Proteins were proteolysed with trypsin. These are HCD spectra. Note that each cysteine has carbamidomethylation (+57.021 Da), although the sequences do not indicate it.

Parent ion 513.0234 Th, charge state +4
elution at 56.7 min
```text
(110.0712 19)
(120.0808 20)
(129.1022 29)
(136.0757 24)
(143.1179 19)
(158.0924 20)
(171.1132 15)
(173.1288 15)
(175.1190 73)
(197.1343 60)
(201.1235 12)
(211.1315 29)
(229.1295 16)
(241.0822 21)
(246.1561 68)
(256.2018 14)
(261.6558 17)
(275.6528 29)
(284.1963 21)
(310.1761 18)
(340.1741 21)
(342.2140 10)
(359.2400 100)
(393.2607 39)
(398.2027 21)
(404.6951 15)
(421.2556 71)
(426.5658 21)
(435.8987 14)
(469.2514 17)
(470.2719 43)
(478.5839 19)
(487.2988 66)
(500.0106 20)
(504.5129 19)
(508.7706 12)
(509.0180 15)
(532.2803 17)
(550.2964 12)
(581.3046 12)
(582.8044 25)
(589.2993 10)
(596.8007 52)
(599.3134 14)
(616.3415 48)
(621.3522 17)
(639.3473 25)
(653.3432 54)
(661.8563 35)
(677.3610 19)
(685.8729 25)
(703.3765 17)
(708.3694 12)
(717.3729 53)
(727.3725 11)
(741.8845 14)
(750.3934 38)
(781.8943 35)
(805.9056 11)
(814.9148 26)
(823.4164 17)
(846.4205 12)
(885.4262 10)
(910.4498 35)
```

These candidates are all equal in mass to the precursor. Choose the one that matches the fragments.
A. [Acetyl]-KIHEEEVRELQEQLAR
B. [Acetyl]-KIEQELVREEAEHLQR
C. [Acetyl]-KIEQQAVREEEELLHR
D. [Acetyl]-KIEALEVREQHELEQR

Answer: A
Ion matches (b and y): 26 for A, 4 for B, 4 for C and 4 for D.

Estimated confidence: 99%
Fragment ions: y1 +R 175.1190, y2 +A 246.1561, y3 +L 359.2400, y4 +Q 487.2988, y5 +E 616.3415, y10^2 621.3522, y11^2 +E 685.8729, y12^2 +E 750.3934, y13^2 +E 814.9148, y14^3 +H 589.2993, b1 +[Acetyl]-K 171.1132, b2 +I 284.1963, b3 +H 421.2556, b3^2 211.1315, b4 +E 550.2964, b4^2 275.6528, b5^2 +E 340.1741, b6^2 +E 404.6951, b8^2 +VR 532.2803, b9^2 +E 596.8007, b9^3 398.2027, b10^2 +L 653.3432, b10^3 435.8987, b11^2 +Q 717.3729, b11^3 478.5839, b12^2 +E 781.8943, y1-NH3 158.0924, y2-NH3 229.1295, y3-NH3 342.2140, y4-NH3 470.2719, y5-NH3 599.3134, y6-NH3 727.3725, y11-NH3^2 677.3610, y12-NH3^2 741.8845, y13-H2O^2 805.9056, b11-H2O^2 708.3694, a1 143.1179, a2 256.2018, a3 393.2607, precursor-NH3^4 508.7706, H immonium 110.0712, precursor-NH3^4 iso1 509.0180